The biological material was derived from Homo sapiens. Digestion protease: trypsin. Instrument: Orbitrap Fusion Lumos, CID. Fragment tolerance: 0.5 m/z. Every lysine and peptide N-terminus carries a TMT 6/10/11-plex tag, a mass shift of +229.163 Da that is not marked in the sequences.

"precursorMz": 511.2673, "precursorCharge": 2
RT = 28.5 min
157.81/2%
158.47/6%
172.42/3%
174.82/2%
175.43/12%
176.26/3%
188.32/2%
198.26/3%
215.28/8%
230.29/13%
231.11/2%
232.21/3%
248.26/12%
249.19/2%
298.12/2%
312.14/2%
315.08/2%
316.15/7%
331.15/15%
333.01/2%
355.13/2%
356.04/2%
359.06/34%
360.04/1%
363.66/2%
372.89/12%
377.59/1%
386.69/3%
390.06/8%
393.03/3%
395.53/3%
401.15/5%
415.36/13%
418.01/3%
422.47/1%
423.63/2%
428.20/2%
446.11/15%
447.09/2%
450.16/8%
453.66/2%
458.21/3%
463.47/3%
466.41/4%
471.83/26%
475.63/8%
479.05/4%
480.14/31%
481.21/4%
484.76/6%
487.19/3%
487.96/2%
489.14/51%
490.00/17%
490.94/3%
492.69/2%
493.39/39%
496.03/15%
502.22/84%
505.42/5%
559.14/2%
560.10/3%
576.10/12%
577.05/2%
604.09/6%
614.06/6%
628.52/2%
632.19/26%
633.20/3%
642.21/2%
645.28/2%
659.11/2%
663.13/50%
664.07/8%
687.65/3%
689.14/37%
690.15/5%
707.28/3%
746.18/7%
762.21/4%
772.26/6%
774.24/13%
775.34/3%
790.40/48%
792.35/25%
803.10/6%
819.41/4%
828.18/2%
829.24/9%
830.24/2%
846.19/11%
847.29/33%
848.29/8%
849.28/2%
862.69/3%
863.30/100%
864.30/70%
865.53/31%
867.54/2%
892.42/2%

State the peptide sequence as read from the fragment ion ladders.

A neutral mass of 1020.520 Da follows from the precursor at m/z 511.2673 with charge 2+.

From a start of water plus a proton (19.018), the y ions read from the C-terminal end:
y(n) 333.01: +313.99 = possibly Q + W
y(n) 390.06: +57.05 = G
y(n) 576.10: +186.04 = W
y(n) 663.13: +87.03 = S
Mass difference, last y ion to MH+: 358.40 = E with the terminal +229.16

b ions, from the N-terminus, starting at a proton (1.007):
b1 359.06: +358.05 = E with the terminal +229.16
b2 446.11: +87.05 = S
b3 632.19: +186.08 = W
b4 689.14: +56.95 = G
b5 790.40: +101.26 = T
b6 847.29: +56.89 = G
From: last b ion; to: whole peptide (MH+ - H2O); difference: 156.23 = R

Matched peptide: ESWGTGR. Calculated mass: 1020.519 Da.

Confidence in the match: 99%
Identified fragments:
315.08 y3-H2O+
331.15 a1+
333.01 y3+
359.06 b1+
360.04 b1+ 13C
390.06 y4+
428.20 b2-H2O+
446.11 b2+
447.09 b2+ 13C
502.22 parent-H2O++
559.14 y5-NH3+
576.10 y5+
577.05 y5+ 13C
632.19 b3+
633.20 b3+ 13C
645.28 y6-H2O+
663.13 y6+
664.07 y6+ 13C
689.14 b4+
690.15 b4+ 13C
772.26 b5-H2O+
790.40 b5+
829.24 b6-H2O+
830.24 b6-H2O+ 13C
847.29 b6+
848.29 b6+ 13C